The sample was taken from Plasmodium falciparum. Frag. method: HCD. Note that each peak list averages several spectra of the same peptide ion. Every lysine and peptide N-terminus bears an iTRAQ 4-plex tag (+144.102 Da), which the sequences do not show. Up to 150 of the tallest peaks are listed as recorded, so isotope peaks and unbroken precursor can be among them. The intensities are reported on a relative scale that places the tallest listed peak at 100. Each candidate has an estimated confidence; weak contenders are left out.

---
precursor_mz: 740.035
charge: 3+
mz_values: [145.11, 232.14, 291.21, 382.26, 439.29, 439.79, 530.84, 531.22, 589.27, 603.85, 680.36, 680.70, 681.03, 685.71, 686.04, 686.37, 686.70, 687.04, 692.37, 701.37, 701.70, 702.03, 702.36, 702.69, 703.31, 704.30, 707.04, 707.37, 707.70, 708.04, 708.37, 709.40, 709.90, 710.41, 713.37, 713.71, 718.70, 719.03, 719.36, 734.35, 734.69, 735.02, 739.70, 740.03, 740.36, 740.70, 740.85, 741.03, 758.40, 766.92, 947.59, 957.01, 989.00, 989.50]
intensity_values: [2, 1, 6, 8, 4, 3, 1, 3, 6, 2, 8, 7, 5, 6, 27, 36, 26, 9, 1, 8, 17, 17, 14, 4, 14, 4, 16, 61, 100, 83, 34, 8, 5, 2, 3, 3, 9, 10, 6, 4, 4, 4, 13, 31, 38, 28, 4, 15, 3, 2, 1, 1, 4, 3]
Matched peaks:
| m/z | ion |
|---|---|
| 291.21 | y1 |
| 382.26 | y4²⁺ |
| 439.29 | y5²⁺ |
| 758.40 | y10²⁺ |
| 232.14 | b1 |
| 589.27 | b4 |
| 703.31 | b5 |
| 603.85 | y8-H3PO4²⁺ |
| 709.40 | y10-H3PO4²⁺ |
| 707.37 | p-H3PO4³⁺ |
| 718.70 | p-CH4SO³⁺ |
| 734.35 | p-NH3³⁺ |
| 740.03 | p³⁺ |
| 145.11 | tag ion |
| 439.79 | y5²⁺ M+1 |
| 704.30 | b5 M+1 |
| 707.70 | p-H3PO4³⁺ M+1 |
| 708.04 | p-H3PO4³⁺ M+2 |
| 708.37 | p-H3PO4³⁺ M+3 |
| 709.90 | y10-H3PO4²⁺ M+1 |
| 710.41 | y10-H3PO4²⁺ M+2 |
| 719.03 | p-CH4SO³⁺ M+1 |
| 719.36 | p-CH4SO³⁺ M+2 |
| 734.69 | p-NH3³⁺ M+1 |
| 735.02 | p-NH3³⁺ M+2 |
| 740.36 | p³⁺ M+1 |
| 740.70 | p³⁺ M+2 |
| 741.03 | p³⁺ M+3 |
Plausible peptides:
1. SNNENPNM(ox)LS(ph)NSLKK (medium, 80%)
2. SNNENPNM(ox)LSNS(ph)LKK (very low, 15%)
The site of the modification is ambiguous.